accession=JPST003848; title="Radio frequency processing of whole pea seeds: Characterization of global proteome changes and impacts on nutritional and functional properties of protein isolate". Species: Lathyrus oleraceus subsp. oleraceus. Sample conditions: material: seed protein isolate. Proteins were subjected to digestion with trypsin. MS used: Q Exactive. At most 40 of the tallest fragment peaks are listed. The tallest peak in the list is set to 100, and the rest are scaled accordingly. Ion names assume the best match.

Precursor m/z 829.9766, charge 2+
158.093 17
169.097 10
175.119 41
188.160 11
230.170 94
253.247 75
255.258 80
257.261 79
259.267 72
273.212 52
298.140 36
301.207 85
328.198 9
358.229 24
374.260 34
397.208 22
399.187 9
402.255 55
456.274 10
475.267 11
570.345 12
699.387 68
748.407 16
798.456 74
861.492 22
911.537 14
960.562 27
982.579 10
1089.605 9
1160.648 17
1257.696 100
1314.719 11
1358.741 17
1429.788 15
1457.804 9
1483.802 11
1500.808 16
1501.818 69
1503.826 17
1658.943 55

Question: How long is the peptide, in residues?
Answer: The peptide has 14 residues.

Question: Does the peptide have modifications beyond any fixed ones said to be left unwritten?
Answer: Yes - a TMT 6/10/11-plex tag on the N-terminus.

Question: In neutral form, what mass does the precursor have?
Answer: Computed: 1657.939 Da. Method: (m/z − 1.00728) × 2.

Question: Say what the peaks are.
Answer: 175.119: y1 | 748.407: y7 | 861.492: y8 | 960.562: y9 | 1089.605: y10 | 1160.648: y11 | 1257.696: y12 | 1358.741: y13 | 301.207: b1 | 402.255: b2 | 570.345: b4 | 699.387: b5 | 798.456: b6 | 911.537: b7 | 982.579: b8 | 1314.719: b11 | 158.093: y1-NH3 | 328.198: y3-NH3 | 475.267: y4-NH3 | 273.212: a1 | 374.260: a2 | 1658.943: p | 169.097: PA internal | 298.140: PAE internal | 397.208: PAEV internal | 399.187: TPAE internal | 230.170: intact tag

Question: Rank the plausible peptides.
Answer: (tmt)-ATPAEVLANAFGLR (confidence 99%)

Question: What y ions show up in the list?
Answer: y1, y7, y8, y9, y10, y11, y12 and y13.